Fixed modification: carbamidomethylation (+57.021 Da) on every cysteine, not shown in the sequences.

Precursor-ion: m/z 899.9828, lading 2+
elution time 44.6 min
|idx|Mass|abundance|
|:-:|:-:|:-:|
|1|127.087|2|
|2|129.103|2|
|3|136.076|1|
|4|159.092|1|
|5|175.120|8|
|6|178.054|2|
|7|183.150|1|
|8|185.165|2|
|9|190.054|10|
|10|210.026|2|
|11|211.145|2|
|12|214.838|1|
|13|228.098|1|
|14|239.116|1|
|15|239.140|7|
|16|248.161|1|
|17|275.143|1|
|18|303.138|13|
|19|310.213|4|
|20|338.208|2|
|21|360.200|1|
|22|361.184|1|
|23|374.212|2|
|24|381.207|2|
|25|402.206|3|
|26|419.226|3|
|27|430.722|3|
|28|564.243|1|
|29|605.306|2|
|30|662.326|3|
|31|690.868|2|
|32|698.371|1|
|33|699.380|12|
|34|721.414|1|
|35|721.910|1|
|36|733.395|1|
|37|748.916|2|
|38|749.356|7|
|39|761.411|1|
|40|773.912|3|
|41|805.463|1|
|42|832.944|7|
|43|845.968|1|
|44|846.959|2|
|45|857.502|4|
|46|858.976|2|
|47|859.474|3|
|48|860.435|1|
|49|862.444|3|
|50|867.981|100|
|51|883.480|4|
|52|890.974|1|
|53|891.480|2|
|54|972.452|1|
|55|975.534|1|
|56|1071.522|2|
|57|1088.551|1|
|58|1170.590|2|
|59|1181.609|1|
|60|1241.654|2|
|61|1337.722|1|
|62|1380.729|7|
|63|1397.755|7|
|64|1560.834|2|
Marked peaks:
175.120 y1 +R
361.184 y3 +GE
860.435 y7
430.722 y7²⁺
1088.551 y9 +VE
1397.755 y12 +PIV
699.380 y12²⁺
748.916 y13²⁺ +V
805.463 y14²⁺ +L
190.054 b1 +[+42.0106]-M[+15.9949]
303.138 b2 +L
402.206 b3 +V
972.452 y8-NH3
1071.522 y9-NH3
1170.590 y10-NH3
1380.729 y12-NH3
690.868 y12-NH3²⁺
239.140 b2-CH4SO
338.208 b3-CH4SO
1560.834 b14-CH4SO
275.143 a2
374.212 a3
867.981 precursor-CH4SO²⁺
890.974 precursor-H2O²⁺
310.213 internal LVP
891.480 precursor-H2O²⁺ iso1
Proposed peptide: [+42.0106]-M[+15.9949]LVPIVVEQTNRGER (near certain, 99%)
Mods: acetylation on the N-terminus and oxidation on M1
Chemical formula: C76H131N23O25S
Calculated monoisotopic mass: 1797.9407 Da
Precursor error: +5.7 ppm
Explained intensity: 71%
Backbone bonds with an ion: 7 of 14
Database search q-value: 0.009
Source protein: ATP-dependent Clp protease proteolytic subunit (clpP, A0A0S4KRV9)
Location: 1-15
Precursor neutral mass: 1797.951 Da

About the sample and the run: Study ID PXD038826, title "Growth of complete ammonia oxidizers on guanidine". Organism of origin: Candidatus Nitrospira inopinata. Cells lysed in urea/thiourea, reduced with DTT, alkylated with iodoacetamide, trypsin digested, desalted on C18 ZipTips; nanoLC-MS on Q Exactive HF, Orbitrap MS 350-1550 m/z at 120,000 resolution. Protease for the digest: trypsin. The instrument was Q Exactive HF, and the fragmentation method was HCD.